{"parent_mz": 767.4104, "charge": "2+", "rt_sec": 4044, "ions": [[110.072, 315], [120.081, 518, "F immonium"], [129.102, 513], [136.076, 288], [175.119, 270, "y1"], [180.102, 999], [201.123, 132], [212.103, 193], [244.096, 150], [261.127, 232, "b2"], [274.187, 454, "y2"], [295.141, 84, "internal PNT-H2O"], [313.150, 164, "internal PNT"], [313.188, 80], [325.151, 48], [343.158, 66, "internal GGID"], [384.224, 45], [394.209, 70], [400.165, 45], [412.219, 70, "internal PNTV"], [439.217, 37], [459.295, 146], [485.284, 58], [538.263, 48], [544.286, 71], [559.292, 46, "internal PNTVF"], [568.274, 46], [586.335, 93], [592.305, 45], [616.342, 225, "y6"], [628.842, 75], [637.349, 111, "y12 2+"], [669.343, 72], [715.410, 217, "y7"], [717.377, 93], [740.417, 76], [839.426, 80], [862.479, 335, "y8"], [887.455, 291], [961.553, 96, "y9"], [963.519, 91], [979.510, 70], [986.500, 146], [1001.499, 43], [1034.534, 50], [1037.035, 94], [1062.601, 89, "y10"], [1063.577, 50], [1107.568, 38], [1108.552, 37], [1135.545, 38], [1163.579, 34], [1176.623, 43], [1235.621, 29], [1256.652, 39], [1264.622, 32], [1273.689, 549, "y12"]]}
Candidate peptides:
- IM(+15.99)PNTVFVGGIDVR [firm, 99%]
Calculated mass: 1532.8021 Da
Share of listed intensity explained: 42%
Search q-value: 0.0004
Organism: Mus musculus
Stretches of unproven order: I1-M2, P3-N4, G9-D12

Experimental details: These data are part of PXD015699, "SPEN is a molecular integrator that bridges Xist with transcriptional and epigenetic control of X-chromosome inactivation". The analysed material came from Mus musculus. Conditions of this sample: material: nuclear extract; extract: GFP-trap immunoprecipitate. Digestion: trypsin. Spectra were acquired by HCD fragmentation; the instrument was Q Exactive HF-X.